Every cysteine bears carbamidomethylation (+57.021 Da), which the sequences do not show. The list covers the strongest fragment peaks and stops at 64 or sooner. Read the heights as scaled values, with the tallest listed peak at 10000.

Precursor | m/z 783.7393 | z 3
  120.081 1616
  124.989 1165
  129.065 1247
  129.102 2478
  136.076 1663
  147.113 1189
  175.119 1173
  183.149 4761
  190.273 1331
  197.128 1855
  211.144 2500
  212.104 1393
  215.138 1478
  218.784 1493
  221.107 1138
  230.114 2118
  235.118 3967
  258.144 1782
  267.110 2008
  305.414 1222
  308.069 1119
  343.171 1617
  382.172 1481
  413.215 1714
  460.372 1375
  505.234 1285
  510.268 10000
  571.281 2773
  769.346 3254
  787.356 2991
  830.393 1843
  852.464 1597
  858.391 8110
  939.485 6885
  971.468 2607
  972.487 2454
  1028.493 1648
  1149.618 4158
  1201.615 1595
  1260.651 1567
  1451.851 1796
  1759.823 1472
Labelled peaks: y1 at 147.113; y3 at 413.215; y4 at 510.268; y7 at 852.464; y8 at 939.485; y10 at 1149.618; b3 at 343.171; b5 at 571.281; b7 at 787.356; b8 at 858.391; b9 at 971.468; y1-H2O at 129.102; y2-H2O at 258.144; y11-NH3 at 1260.651; b7-H2O at 769.346; a8 at 830.393; PI-CO internal at 183.149; LT-H2O internal at 197.128; PI internal at 211.144; TQ-H2O internal at 212.104; LT internal at 215.138; TQ internal at 230.114; PH internal at 235.118; HE internal at 267.110
Ranking: {"RADIDESALTQPISLTQPHEK": "high, 99%"}
Chemical formula: C100H165N29O36; Calculated monoisotopic mass: 2348.1972 Da; Explained intensity: 74%; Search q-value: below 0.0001; Protein's organism: Proteus mirabilis

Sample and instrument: Organisms in this study: Candida albicans and Proteus mirabilis HI4320. Experimental condition: strain: HI4320; medium: KBM cell culture medium; treatment: none (unconditioned medium); time: 5 h. The peptides come from proteins digested with trypsin. Spectrometer: Q Exactive HF.